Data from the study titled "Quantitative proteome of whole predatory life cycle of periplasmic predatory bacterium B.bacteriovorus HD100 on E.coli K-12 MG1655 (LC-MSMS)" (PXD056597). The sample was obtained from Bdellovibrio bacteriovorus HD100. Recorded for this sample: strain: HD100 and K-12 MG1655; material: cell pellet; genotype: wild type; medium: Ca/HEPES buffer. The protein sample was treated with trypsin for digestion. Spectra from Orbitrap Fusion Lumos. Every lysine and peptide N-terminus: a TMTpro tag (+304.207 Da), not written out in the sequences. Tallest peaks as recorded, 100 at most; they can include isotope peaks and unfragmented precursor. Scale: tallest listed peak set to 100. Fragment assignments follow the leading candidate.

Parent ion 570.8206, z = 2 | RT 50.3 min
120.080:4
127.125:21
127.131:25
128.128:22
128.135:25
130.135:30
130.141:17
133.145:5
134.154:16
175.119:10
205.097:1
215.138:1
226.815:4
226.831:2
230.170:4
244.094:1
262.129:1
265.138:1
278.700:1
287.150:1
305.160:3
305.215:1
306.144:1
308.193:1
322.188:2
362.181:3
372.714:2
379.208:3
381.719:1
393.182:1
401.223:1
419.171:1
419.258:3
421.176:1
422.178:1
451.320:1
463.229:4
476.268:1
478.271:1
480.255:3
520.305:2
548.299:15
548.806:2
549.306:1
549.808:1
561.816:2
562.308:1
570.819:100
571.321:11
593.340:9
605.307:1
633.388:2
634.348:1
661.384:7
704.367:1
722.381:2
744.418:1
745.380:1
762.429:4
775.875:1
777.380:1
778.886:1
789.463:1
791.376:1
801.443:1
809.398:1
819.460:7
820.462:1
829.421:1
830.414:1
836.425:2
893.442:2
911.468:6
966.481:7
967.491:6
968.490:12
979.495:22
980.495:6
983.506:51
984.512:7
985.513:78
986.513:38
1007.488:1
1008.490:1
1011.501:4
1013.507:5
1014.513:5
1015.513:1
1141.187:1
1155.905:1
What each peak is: 175.119 y1 +R; 322.188 y2 +F; 379.208 y3 +G; 480.255 y4 +T; 593.340 y5 +I; 722.381 y6 +E; 419.258 b1 +N; 548.299 b2 +E; 661.384 b3 +I; 762.429 b4 +T; 819.460 b5 +G; 305.160 y2-NH3; 362.181 y3-NH3; 463.229 y4-NH3; 704.367 y6-H2O; 744.418 b4-H2O; 801.443 b5-H2O; 520.305 a2; 633.388 a3; 561.816 parent-H2O 2+; 562.308 parent-NH3 2+; 570.819 parent 2+; 306.144 int TGF; 120.080 imm(F); 305.215 intact tag; 127.125 reporter; 127.131 reporter; 128.128 reporter; 128.135 reporter; 130.135 reporter; 130.141 reporter; 133.145 reporter; 134.154 reporter; 549.306 b2 M+1; 571.321 parent 2+ M+1; 820.462 b5 M+1
Interpretation: NEITGFR (99%)
Molecular formula: C44[13C]7H82N12[15N]2O15 | Calculated monoisotopic mass: 1139.6260 Da | Precursor mass error: +0.6 ppm | Source protein: Putative secreted protein (Bd0993, Q6MP71) | Residues: 196-202 | Organism: Bdellovibrio bacteriovorus | Order not fixed by the main ion series: none